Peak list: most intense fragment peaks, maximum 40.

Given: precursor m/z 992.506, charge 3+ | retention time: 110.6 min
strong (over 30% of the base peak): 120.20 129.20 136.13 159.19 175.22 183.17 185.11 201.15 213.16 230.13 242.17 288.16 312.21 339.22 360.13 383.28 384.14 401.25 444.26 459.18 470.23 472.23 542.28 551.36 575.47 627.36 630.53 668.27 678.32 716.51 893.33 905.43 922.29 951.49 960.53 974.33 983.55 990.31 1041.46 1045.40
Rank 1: LSGSWTDFPLQIEEISAGDILDDGLRK
Chance of being right: 60%
Other possibilities: none in contention
Assignments: 120.20 imm F | 159.19 imm W | 201.15 b2+ | 230.13 a3+ | 1041.46 y19++

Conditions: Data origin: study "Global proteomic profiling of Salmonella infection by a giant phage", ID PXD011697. This one is from Salmonella phage SPN3US. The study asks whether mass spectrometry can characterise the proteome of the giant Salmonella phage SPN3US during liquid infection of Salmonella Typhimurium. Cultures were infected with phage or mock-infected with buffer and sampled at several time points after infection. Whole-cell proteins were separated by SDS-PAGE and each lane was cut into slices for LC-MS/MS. Cleaved with trypsin. Source instrument: Orbitrap Fusion Lumos. Expect fragment mass errors of up to 0.5 m/z.